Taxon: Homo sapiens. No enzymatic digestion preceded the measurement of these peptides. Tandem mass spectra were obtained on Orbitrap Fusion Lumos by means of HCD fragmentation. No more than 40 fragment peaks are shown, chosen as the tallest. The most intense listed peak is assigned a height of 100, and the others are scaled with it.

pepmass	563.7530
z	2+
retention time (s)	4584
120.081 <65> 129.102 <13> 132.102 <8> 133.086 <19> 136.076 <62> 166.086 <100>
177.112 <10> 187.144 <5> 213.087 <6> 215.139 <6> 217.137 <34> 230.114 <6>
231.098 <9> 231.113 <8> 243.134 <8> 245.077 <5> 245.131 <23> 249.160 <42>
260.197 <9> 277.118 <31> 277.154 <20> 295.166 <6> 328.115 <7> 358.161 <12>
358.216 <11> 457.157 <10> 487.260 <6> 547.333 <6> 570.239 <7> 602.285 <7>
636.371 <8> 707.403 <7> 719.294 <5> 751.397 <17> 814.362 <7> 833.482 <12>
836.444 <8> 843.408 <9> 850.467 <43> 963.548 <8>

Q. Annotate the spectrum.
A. 166.09 -> y1 +F | 245.13 -> b2 +MI | 358.22 -> b3 +I | 487.26 -> b4 +E | 602.29 -> b5 +D | 277.12 -> y2-H2O | 814.36 -> b7-H2O | 217.14 -> a2 | 213.09 -> int. ET-H2O | 215.14 -> int. IE-CO | 231.10 -> int. ET | 243.13 -> int. IE | 245.08 -> int. ED | 358.16 -> int. IED | 120.08 -> immonium F

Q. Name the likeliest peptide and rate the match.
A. MIIEDETEF
Reliability: almost certain, 99%

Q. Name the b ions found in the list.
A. b2, b3, b4 and b5.

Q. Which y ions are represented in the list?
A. y1.

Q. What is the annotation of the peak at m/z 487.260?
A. The peak at m/z 487.260 is the ion b4, which here means the first 4 residues (MIIE), charge 1+.